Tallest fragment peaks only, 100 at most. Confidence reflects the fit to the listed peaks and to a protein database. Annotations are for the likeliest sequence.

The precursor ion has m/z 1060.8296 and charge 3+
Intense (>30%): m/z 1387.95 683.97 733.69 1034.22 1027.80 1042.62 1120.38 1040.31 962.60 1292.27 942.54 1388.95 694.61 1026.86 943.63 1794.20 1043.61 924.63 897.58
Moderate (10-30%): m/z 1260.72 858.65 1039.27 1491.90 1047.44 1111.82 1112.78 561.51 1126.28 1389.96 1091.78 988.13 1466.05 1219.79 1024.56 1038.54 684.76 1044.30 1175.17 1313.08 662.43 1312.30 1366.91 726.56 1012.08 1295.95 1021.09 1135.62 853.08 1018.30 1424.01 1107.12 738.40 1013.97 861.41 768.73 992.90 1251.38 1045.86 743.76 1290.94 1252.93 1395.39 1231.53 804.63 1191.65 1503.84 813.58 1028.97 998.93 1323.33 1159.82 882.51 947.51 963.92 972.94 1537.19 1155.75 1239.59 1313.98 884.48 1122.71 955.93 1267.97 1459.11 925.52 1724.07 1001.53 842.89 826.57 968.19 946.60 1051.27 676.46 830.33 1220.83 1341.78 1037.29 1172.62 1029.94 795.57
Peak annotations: 561.51: y5, 662.43: y6 +T, 861.41: y8 +QA, 962.60: y9 +T, 1091.78: y10 +E, 1219.79: y11 +Q, 1290.94: y12 +A, 1387.95: y13 +P, 694.61: y13++, 858.65: y17++, 1120.38: y23++, 1312.30: y27++, 813.58: b9, 942.54: b10 +E, 1295.95: b14, 1366.91: b15 +A, 1466.05: b16 +V, 804.63: b18++ +AA, 1794.20: b20 +DA, 897.58: b20++, 1045.86: b23++ +PAQ, 1503.84: b32++, 924.63: b10-H2O, 733.69: b16++ or y7, 795.57: b9-H2O or b18-H2O++, 925.52: b10-H2O isotope, 1220.83: y11 isotope, 1388.95: y13 isotope
Proposed peptide: QAGTEAPSAEPAANAVAADAPAQETQATGEAER
How sure: 99%
Error: +2.1 ppm
Intensity explained: 35%
Bond coverage: 16 of 32
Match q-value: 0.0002
Source protein: HECT-type E3 ubiquitin transferase (UPL1-2, D8SC62)
Precursor neutral mass: 3179.467 Da
Order not shown by the fragments: Q1-A6, P7-A9, P11-N14, D19-A20, Q26-A27, G29-E32

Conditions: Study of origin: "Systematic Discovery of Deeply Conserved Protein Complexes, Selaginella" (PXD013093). The sample was sourced from Selaginella moellendorffii. Recorded for this sample: run type: fraction series; material: green tissue; extract: native protein extract, size exclusion chromatography; fraction: SEC fraction 12. Proteolytic enzyme: trypsin. For these measurements the instrument was Orbitrap Fusion Lumos. The fragment scans are low resolution (about ±0.5 m/z).